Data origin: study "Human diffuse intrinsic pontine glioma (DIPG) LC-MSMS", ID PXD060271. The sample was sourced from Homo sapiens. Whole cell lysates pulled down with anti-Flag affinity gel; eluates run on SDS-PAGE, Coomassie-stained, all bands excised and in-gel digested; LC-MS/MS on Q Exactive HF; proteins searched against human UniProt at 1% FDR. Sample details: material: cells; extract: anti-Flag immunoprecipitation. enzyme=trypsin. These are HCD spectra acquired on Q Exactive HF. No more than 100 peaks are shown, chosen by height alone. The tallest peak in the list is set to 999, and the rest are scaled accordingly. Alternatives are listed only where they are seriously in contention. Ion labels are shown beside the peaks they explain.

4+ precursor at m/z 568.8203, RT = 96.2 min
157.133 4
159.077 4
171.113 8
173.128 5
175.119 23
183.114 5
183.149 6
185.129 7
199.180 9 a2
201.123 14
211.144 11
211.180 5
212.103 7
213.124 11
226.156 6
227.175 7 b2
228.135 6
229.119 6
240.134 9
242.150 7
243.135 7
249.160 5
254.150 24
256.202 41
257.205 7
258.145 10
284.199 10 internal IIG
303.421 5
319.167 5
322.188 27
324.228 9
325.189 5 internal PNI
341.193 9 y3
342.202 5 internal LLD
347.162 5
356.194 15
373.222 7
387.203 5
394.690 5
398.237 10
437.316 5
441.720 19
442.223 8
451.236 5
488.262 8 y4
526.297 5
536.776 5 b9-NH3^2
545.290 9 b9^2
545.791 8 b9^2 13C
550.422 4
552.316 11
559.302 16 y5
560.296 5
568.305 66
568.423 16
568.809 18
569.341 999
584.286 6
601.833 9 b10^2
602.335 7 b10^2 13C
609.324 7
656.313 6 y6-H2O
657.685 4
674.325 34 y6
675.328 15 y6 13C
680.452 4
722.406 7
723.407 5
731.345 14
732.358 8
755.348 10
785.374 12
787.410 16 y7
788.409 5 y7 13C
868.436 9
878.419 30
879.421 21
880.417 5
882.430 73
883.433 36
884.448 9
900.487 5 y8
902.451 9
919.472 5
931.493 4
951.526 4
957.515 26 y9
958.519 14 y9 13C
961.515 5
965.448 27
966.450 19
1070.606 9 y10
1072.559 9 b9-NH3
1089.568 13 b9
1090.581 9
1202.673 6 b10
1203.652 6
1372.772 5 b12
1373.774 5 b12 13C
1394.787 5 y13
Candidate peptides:
* LLQELSH[Carbamidomethyl]PNIIGLLDAFGHK (35%)
* [Carbamidomethyl]-LLQELSHPNIIGLLDAFGHK (25%)
* LLQE[Carbamidomethyl]LSHPNIIGLLDAFGHK (15%)
Same sequence; the site is what is uncertain.